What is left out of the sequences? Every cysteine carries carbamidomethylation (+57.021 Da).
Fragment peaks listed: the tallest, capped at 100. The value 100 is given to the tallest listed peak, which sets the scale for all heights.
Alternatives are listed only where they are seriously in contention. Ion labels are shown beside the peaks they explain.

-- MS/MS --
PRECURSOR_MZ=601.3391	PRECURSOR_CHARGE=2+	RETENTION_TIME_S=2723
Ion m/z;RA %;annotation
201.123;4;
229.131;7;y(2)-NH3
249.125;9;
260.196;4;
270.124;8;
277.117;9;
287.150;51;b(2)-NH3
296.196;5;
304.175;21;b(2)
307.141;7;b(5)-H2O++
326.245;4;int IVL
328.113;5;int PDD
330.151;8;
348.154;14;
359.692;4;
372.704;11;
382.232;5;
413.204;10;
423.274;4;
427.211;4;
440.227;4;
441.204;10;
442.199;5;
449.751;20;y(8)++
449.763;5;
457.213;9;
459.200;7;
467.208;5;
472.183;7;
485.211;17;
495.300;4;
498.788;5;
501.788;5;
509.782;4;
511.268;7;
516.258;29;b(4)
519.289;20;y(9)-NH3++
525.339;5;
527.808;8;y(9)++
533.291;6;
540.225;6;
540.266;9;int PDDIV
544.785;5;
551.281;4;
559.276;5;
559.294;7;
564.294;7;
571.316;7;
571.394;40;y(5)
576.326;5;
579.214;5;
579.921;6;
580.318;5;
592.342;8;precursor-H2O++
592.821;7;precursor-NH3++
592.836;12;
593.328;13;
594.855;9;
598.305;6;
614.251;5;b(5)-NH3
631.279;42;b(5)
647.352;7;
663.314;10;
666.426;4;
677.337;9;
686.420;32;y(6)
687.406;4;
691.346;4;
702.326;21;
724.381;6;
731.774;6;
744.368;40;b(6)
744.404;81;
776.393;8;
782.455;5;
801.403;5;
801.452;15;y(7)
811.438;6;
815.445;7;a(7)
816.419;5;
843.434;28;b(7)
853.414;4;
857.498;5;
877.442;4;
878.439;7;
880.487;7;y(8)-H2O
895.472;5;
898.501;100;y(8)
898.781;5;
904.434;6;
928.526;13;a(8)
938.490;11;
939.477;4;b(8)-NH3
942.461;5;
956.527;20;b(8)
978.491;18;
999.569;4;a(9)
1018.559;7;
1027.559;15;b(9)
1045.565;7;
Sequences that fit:
#1 FRPDDIVLAR [very strong]
Modified residues: none | Formula: C54H88N16O15 | Calculated monoisotopic mass: 1200.6615 Da | Matched intensity: 50% | Bonds covered: 9 of 9

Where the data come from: In terms of species, the sample is from Adineta vaga. Sample details: material: whole animal soluble protein extract. The proteins were cleaved with trypsin. The instrument in this experiment was timsTOF Pro.